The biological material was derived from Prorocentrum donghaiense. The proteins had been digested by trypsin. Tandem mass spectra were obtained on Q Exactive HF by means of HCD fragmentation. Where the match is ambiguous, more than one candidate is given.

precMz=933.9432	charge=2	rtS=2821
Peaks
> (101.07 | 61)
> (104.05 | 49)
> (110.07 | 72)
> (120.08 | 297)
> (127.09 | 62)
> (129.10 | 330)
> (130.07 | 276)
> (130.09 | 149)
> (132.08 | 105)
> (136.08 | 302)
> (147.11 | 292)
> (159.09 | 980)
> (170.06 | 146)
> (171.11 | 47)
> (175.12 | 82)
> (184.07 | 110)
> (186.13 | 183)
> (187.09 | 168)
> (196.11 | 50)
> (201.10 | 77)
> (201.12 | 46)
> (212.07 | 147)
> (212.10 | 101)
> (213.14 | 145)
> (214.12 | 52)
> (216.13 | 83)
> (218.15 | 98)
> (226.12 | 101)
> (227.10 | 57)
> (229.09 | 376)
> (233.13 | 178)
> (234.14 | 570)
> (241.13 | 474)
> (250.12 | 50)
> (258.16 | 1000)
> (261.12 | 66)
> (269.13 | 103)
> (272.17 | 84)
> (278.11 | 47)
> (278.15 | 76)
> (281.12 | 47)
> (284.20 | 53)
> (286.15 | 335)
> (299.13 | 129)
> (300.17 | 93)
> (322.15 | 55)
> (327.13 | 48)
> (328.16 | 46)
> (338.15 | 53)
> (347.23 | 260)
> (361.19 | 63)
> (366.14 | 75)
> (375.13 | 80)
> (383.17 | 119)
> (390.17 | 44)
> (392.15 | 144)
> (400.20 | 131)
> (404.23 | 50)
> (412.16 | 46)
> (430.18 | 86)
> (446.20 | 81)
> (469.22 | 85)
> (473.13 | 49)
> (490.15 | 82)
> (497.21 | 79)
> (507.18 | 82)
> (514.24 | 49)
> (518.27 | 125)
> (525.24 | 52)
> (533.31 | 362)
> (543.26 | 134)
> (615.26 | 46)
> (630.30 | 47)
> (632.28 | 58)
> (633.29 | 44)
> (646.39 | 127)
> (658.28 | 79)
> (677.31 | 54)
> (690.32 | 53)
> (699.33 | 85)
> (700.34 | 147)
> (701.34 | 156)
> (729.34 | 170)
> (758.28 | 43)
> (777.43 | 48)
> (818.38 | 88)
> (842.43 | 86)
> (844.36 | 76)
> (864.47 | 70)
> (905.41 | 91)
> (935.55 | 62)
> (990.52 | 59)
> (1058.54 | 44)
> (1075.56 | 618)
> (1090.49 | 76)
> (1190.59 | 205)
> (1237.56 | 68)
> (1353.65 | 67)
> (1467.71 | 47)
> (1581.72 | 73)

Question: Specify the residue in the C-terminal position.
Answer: Lysine [K].

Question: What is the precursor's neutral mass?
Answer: 1865.872 Da, i.e. (m/z − 1.00728) × 2.

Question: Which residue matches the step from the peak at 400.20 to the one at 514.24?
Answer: Gap 114.04: asparagine (N), residue mass 114.04.

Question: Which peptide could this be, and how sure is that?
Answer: WVNNYDPNSMLWISK, probability 0.99

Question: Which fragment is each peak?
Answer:
  147.11 y1
  234.14 y2
  347.23 y3
  533.31 y4
  646.39 y5
  777.43 y6
  864.47 y7
  1075.56 y9
  1190.59 y10
  1353.65 y11
  1581.72 y13
  286.15 b2
  400.20 b3
  514.24 b4
  677.31 b5
  129.10 y1-18
  130.09 y1-17
  216.13 y2-18
  1058.54 y9-17
  383.17 b3-17
  497.21 b4-17
  258.16 a2
  201.10 int. NN-28
  201.12 int. IS
  212.10 int. PN
  214.12 int. VN
  229.09 int. NN
  250.12 int. NY-28
  272.17 int. LW-28
  278.11 int. NY
  281.12 int. PNS-18
  299.13 int. PNS
  300.17 int. LW
  327.13 int. DPN
  328.16 int. VNN
  392.15 int. NNY
  430.18 int. PNSM
  507.18 int. NNYD
  543.26 int. PNSML
  729.34 int. PNSMLW
  104.05 imm(M)
  136.08 imm(Y)
  159.09 imm(W)

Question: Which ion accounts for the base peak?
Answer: At m/z 258.16 the ion is a2, which denotes the first 2 residues (WV), charge 1+, minus CO.